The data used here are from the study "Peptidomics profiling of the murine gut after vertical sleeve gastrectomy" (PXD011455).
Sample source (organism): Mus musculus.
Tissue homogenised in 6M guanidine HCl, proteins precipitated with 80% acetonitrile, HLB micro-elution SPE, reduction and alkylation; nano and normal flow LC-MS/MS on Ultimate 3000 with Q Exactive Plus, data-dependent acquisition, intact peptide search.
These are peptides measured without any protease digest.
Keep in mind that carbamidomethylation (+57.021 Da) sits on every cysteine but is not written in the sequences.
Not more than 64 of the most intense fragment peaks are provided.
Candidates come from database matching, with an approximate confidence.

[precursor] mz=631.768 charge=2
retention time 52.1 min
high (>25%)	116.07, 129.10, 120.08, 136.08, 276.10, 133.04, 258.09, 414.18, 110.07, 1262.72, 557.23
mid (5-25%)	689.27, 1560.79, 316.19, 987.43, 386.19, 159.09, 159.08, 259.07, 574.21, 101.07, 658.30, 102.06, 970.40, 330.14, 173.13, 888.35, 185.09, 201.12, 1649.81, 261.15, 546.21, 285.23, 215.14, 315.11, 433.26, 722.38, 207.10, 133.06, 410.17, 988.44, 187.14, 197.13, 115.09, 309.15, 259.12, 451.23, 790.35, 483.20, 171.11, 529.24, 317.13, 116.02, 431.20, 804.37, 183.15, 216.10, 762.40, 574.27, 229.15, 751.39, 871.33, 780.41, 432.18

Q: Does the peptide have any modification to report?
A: No, none to report.

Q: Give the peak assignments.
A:
116.07: y1
120.08: imm F
133.04: imm C(cam)
159.08: b2
216.10: b3
258.09: y2-H2O
276.10: y2
315.11: PCG internal
317.13: CGV internal
330.14: b4
410.17: b5-NH3
414.18: y4-H2O
432.18: y4
557.23: b6-NH3
574.21: PCGVC internal
574.27: b6
658.30: PFPCGV internal
689.27: y6
871.33: b9-NH3
888.35: b9
970.40: b10-NH3
987.43: b10

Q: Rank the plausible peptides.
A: SAGNPFPCGVCP
Estimated confidence: secure, 99%
Lower-ranked matches: nothing close

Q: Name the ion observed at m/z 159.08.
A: Peak m/z 159.08 -> b2: the first 2 residues (SA), charge 1+.

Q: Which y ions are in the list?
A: y1, y2, y4 and y6.

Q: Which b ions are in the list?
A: b2, b3, b4, b6, b9 and b10.